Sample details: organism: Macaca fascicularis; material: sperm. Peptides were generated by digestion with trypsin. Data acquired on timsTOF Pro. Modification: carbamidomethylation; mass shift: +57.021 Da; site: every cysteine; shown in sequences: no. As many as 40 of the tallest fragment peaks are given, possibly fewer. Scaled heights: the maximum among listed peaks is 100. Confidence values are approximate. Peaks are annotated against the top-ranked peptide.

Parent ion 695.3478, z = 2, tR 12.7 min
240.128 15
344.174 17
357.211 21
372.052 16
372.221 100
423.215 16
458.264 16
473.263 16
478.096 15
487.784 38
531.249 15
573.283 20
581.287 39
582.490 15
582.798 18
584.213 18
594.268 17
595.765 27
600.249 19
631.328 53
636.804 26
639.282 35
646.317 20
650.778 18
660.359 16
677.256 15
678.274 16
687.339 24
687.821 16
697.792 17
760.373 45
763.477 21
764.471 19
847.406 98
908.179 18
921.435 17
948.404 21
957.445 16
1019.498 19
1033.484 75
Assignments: 357.211 is b3, 372.221 is y3, 473.263 is y4, 531.249 is internal EKWS, 581.287 is y10^2+, 631.328 is y6, 636.804 is y11-H2O^2+, 760.373 is y7, 847.406 is y8, 1033.484 is y9
Likeliest peptide: VEKWSEGTTPQK, probability 99%
Molecular formula: C61H96N16O21
Precursor error: -9.0 ppm
Explained intensity: 46%
Backbone bonds with an ion: 7 of 11
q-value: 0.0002
Residues whose order the peaks leave open: V1-E2, G7-T8, P10-K12